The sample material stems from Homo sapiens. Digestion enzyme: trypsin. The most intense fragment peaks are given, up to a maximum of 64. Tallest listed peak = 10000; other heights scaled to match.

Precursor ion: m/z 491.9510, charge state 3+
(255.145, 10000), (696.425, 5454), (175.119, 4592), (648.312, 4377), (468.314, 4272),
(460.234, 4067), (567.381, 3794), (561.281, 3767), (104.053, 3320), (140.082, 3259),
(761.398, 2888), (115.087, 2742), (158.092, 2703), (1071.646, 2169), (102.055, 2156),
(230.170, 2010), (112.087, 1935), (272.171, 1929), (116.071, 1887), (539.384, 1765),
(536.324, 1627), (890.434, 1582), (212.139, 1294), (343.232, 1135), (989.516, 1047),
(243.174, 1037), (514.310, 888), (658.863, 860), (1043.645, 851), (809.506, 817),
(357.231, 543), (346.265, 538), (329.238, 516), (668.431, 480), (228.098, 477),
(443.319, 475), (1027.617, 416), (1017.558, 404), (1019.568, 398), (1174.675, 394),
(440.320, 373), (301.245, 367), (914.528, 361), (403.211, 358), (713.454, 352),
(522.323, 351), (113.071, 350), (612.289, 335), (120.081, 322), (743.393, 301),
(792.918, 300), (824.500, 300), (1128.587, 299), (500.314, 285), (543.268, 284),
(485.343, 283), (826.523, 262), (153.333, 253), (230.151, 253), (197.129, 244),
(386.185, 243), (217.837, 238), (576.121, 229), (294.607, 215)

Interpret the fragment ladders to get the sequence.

In neutral form, the 3+ precursor at m/z 491.9510 has a mass of 1472.831 Da.

y series | from C-terminus | start H2O + H+ (19.018):
y1 175.119: +156.101 = R
y2 272.171: +97.052 = P
y3 403.211: +131.040 = M
y4 460.234: +57.023 = G
y5 561.281: +101.047 = T
y6 648.312: +87.031 = S
y7 761.398: +113.086 = L/I
y8 890.434: +129.036 = E
y9 989.516: +99.082 = V
Delta mass, final y ion to intact peptide (MH+): 484.32 = a gap that fits R + V, after taking off the terminal +229.16 (order open)

b series, N-terminal residue first, counted from a proton (1.007):
b1 329.238: +328.231 = V with the terminal +229.16
b2 485.343: +156.105 = R
b4 713.454: +228.111 = a gap that fits D + L/I, or E + V, or M + P (order open)
b5 826.523: +113.069 = L/I

The peptide assignment is [+229.1629]-VRVELSTGMPR, for which the calculated mass is 1472.834 Da. The mass differences alone cannot distinguish L from I.

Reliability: 99%
Peak assignments:
mz,ion
255.145,y2-NH3
696.425,b4-NH3
175.119,y1
648.312,y6
468.314,b2-NH3
460.234,y4
567.381,b3-NH3
561.281,y5
104.053,Imm-M
761.398,y7
158.092,y1-NH3
1071.646,b8
102.055,Imm-E
230.170,intact tag
112.087,Imm-R-NH3
272.171,y2
536.324,b8++
890.434,y8
989.516,y9
243.174,b2++
1043.645,a8
809.506,b5-NH3
357.231,b4++
329.238,b1
301.245,a1
403.211,y3
713.454,b4
743.393,y7-H2O
1128.587,y10-NH3
543.268,y5-H2O
485.343,b2
826.523,b5
386.185,y3-NH3